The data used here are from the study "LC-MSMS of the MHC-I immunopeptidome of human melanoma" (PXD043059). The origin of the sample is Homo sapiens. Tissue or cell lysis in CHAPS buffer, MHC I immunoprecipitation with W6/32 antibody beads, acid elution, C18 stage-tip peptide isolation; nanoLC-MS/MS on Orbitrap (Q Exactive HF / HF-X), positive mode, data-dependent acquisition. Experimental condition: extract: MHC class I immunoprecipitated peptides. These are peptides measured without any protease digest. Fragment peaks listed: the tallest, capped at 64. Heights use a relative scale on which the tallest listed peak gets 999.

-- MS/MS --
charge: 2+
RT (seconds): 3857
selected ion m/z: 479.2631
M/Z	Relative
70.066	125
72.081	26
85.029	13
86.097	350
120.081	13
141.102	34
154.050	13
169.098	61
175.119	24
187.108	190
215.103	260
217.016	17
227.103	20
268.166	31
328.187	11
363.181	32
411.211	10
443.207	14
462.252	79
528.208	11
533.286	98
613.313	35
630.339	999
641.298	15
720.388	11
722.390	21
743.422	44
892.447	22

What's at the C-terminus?
Arginine, written R.

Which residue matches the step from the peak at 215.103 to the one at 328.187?
They sit 113.084 apart, and that matches leucine or isoleucine (L/I) (residue mass 113.084).

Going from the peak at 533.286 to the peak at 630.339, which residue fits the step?
The gap comes to 97.053. The residue that fits is proline (P), residue mass 97.053.

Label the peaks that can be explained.
y(1) +R	175.12
y(3) +MG	363.18
y(4) +V	462.25
y(5) +A	533.29
y(6) +P	630.34
y(7) +I	743.42
b(2) +DV	215.10
b(3) +I	328.19
y(6)-NH3	613.31
a(2)	187.11
internal PA-CO	141.10
internal PA	169.10
internal PAV	268.17
immonium P	70.07
immonium V	72.08
immonium L/I	86.10

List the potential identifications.
DVIPAVMGR
Reliability: 0.99

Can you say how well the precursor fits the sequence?
The m/z calculates to 479.2629, so the error is +0.3 ppm.

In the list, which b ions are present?
b2 and b3.

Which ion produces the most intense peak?
The ion at m/z 630.339 is y(6), corresponding to the last 6 residues (PAVMGR), charge 1+.